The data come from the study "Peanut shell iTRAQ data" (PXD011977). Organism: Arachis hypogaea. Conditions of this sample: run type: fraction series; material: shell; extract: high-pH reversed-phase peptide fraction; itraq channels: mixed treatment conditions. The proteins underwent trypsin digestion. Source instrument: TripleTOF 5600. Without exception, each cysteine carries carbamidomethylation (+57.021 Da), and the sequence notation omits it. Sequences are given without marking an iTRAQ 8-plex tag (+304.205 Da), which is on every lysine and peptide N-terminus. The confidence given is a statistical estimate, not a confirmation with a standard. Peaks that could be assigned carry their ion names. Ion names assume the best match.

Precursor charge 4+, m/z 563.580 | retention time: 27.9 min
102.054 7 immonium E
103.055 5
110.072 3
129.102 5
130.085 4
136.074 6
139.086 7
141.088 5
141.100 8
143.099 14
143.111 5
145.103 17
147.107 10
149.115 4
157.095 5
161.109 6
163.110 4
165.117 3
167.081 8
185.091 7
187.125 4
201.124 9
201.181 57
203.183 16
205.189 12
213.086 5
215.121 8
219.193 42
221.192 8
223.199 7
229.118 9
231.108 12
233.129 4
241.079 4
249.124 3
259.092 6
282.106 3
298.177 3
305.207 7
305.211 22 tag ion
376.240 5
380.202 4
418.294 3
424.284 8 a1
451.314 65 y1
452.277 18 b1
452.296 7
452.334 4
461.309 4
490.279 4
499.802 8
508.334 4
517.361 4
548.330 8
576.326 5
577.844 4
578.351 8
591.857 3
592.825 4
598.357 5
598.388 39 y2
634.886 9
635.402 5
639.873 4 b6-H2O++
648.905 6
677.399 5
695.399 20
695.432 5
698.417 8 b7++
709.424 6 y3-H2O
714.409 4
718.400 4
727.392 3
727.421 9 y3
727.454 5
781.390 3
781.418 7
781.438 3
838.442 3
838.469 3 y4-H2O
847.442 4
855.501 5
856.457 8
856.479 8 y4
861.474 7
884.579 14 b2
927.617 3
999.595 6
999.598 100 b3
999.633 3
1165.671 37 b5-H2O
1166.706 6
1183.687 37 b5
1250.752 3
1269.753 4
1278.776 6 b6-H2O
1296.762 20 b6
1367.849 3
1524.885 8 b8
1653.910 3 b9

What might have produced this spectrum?
FKDPSIVEEFK
Confidence in the match: near certain

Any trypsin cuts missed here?
The number of missed sites is 1: after K2.